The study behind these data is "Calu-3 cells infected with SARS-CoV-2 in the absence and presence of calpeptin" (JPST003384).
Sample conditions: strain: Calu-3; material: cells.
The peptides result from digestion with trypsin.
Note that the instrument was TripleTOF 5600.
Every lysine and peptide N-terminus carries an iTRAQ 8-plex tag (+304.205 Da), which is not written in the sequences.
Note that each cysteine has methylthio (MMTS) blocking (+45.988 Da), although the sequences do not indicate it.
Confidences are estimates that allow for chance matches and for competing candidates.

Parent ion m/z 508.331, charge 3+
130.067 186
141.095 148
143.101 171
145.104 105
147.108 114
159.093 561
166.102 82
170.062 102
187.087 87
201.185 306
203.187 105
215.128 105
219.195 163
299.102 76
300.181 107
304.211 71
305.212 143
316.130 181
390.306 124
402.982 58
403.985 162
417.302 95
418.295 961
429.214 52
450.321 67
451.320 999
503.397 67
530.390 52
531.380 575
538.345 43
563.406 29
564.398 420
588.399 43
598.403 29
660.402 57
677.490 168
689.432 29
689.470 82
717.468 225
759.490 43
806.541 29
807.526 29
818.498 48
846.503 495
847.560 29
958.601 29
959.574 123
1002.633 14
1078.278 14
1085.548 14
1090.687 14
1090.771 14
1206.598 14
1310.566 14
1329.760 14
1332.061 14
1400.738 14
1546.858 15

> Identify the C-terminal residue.
Lysine [K].

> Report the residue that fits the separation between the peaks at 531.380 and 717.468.
It works out to 186.088, which fits tryptophan (W) (residue mass 186.079).

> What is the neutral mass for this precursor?
M = (m/z − 1.00728) × 3 = 1521.971 Da.

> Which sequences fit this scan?
IIWELIK
ID confidence: 0.99

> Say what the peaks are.
Imm-W (159.093) | tag ion (305.212) | int(WE) (316.130) | a1 (390.306) | b1 (418.295) | int(IWE) (429.214) | y1 (451.320) | b2 (531.380) | y2 (564.398) | y3 (677.490) | a3 (689.470) | b3 (717.468) | y4 (806.541) | b4 (846.503) | b5 (959.574)

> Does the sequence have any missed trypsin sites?
Missed sites: 0.

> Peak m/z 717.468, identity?
The signal at m/z 717.468 corresponds to b3, namely the first 3 residues (IIW), charge 1+.

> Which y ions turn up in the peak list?
y1, y2, y3 and y4.

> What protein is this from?
Isocitrate dehydrogenase [NADP] cytoplasmic (IDH1, O75874), residues 21 to 27.